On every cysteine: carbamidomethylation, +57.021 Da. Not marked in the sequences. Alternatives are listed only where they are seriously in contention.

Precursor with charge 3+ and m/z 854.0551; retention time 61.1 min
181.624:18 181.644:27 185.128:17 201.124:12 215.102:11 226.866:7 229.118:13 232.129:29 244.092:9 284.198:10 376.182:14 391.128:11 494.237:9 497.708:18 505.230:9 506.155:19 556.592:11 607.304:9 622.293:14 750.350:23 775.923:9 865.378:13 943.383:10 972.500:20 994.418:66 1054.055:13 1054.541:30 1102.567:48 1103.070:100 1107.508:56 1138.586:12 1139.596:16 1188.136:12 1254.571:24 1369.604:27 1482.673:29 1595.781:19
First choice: HVEQQQDELFDLLDQM[Oxidation]DVEVN (99%)
Formula: C108H166N28O42S; Theoretical neutral mass: 2559.1435 Da; Intensity explained: 52%; Protein match: t-SNARE VTI1 (VTI1, Q04338); Order not fixed by the main ion series: H1-Q4, D14-E19, V20-N21
Ions assigned: 201.124 [internal-VE-CO], 215.102 [y2-NH3], 229.118 [internal-VE], 232.129 [y2], 244.092 [internal-QD], 391.128 [internal-DQM[Oxidation]], 494.237 [b4], 497.708 [b8(2+)], 505.230 [internal-DELF], 506.155 [internal-DQM[Oxidation]D], 622.293 [b5], 750.350 [b6], 865.378 [b7], 994.418 [b8], 1107.508 [b9], 1254.571 [b10], 1369.604 [b11], 1482.673 [b12], 1595.781 [b13]

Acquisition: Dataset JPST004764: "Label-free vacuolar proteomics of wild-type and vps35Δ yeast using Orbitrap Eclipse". Origin (species): Saccharomyces cerevisiae. Recorded for this sample: strain: BY4741; material: isolated vacuoles; genotype: wild type; time: stationary phase. The protein sample was treated with trypsin for digestion. Note that the data were acquired on Orbitrap Eclipse with HCD fragmentation.